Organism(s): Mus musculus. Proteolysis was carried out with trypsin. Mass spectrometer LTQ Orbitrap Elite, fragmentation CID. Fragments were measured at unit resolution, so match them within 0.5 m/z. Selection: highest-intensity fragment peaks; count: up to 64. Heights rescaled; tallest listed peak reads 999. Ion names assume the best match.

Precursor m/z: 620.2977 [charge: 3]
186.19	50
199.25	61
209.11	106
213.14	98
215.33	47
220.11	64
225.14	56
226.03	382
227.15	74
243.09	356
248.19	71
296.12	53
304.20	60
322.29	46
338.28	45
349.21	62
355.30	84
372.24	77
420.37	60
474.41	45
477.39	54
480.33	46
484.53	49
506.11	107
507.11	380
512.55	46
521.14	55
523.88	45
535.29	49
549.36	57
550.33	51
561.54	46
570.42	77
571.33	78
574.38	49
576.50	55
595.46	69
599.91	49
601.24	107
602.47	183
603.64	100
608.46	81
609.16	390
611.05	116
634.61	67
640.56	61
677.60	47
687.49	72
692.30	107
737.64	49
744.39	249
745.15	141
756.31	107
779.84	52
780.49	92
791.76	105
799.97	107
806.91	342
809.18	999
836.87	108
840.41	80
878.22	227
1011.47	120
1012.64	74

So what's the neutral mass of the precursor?
Subtract 1.00728 from the m/z and multiply the result by 3: 1857.871 Da.

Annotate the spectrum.
- 420.37: y3 +NMR
- 549.36: y4 +E
- 840.41: y6 +YK
- 477.39: y7++ +L
- 570.42: y9++ +SV
- 687.49: y11++ +FS
- 744.39: y12++ +N
- 809.18: y13++ +E
- 243.09: b2 +NQ
- 372.24: b3 +E
- 799.97: y13-H2O++
- 225.14: b2-H2O
- 226.03: b2-NH3
- 692.30: a6

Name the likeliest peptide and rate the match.
NQENFSSVLYKENMR (0.99)

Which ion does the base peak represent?
m/z 809.18 represents y13++, namely the last 13 residues (ENFSSVLYKENMR), charge 2+.

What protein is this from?
Nebulin (Neb, A0A571BF58), residues 7214 to 7228.

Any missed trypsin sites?
n = 1; after K11.